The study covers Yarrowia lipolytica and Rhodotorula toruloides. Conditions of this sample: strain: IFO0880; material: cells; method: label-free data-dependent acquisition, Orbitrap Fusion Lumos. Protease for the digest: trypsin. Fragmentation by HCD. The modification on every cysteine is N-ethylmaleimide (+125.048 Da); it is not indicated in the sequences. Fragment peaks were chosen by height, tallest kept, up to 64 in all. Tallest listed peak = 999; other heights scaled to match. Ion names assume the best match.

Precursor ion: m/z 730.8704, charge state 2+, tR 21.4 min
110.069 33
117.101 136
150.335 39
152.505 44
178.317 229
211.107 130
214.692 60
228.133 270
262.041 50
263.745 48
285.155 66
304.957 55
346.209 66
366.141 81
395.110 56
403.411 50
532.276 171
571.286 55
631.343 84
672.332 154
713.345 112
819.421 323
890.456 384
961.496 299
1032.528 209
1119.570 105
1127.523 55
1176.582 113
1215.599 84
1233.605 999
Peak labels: 1233.605 is y14+, 890.456 is y9+, 819.421 is y8+, 961.496 is y10+, 228.133 is b2+, 1032.528 is y11+, 532.276 is y5+, 672.332 is y15-H2O++, 211.107 is b2-NH3+, 1176.582 is y13+, 1119.570 is y12+, 1215.599 is y14-H2O+, 631.343 is y6+, 285.155 is b3+, 346.209 is y3+, 571.286 is b7+
Putative peptide: VQGGSAAASTVGEQAK, very high, 99%
Precursor mass error: -0.3 ppm | Explained intensity: 77% | Bond coverage: 10 of 15 | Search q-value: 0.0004 | Neutral mass: 1459.726 Da | Order taken from the database: V1-Q2, S9-T10, G12-E13, Q14-K16